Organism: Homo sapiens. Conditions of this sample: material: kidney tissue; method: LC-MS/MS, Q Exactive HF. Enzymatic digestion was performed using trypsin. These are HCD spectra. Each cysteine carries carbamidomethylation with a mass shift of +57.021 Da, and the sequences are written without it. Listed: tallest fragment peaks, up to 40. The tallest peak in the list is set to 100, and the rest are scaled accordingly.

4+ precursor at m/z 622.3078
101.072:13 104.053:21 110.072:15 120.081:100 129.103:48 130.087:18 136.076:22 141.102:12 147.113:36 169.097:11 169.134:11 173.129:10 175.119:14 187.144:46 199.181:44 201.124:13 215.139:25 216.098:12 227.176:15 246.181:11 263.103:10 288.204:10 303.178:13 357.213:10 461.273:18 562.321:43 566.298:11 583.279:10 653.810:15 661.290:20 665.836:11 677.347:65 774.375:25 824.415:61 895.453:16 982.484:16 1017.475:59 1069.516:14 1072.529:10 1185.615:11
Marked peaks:
| m/z | ion |
|---|---|
| 101.072 | imm. Q |
| 104.053 | imm. M |
| 120.081 | imm. F |
| 129.103 | y1-18 |
| 130.087 | y1-17 |
| 147.113 | y1 |
| 173.129 | internal SL-28 |
| 201.124 | internal SL |
| 216.098 | internal SQ |
| 246.181 | y2 |
| 263.103 | internal FD |
| 357.213 | b3 |
| 461.273 | y4 |
| 562.321 | y5 |
| 677.347 | y6 |
| 824.415 | y7 |
| 895.453 | y8 |
| 982.484 | y9 |
| 1069.516 | y10 |
| 1072.529 | b10 |
| 1185.615 | b11 |
Rank 1: LKDLNSQADSLMTSSAFDTSQVK
Estimated confidence: 99%
Elemental formula: C104H172N28O40S
Precursor error: +0.6 ppm
Share of listed intensity explained: 59%
Bond coverage: 12 of 22
Precursor neutral mass: 2485.202 Da
Order not shown by the fragments: L1-D3, L4-S10, M12-T13, S20-Q21